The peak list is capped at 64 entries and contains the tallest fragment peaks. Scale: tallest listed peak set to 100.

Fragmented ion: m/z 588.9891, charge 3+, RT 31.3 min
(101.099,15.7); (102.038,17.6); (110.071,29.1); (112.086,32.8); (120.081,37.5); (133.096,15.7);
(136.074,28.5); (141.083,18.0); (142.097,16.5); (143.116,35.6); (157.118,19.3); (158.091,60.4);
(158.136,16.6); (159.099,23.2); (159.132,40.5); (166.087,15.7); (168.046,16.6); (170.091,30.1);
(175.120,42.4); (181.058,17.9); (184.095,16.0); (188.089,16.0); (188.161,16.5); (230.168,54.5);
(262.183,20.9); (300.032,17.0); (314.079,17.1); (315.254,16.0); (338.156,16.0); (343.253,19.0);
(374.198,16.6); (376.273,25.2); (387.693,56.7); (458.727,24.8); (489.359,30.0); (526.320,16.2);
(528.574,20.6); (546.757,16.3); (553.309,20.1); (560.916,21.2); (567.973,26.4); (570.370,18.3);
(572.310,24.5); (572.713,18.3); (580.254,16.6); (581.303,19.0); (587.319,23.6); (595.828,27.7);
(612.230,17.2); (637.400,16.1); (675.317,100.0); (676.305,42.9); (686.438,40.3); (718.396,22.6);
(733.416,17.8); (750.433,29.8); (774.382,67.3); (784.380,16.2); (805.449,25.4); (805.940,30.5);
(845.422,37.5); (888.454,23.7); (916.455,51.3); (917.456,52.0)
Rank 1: [+229.1629]-SNEDVAAVNM[+15.9949]LK[+229.1629]
Probability: 0.99
Modifications: a TMT 6/10/11-plex tag on the N-terminus, oxidation on M10 and a TMT 6/10/11-plex tag on K12
Precursor error: -2.2 ppm
Matched intensity: 29%
Backbone bonds with an ion: 7 of 11
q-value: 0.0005
Neutral mass: 1763.945 Da
Labelled peaks:
mz,ion
230.17,cleaved tag
376.27,y1
489.36,y2
675.32,b4
686.44,y4-CH4SO
733.42,y4-NH3
750.43,y4
774.38,b5
845.42,b6
916.46,b7
917.46,b7 isotope

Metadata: Conditions of this sample: organism: Haematococcus pluvialis; material: extracellular vesicles from culture medium; treatment: high light (350 µmol/m2/s) and sodium acetate (45 mM) stress; extract: exosome protein extraction kit, tryptic peptides; method: TMT labelling, HPLC fractionation, LC-MS/MS. The sample was digested using trypsin.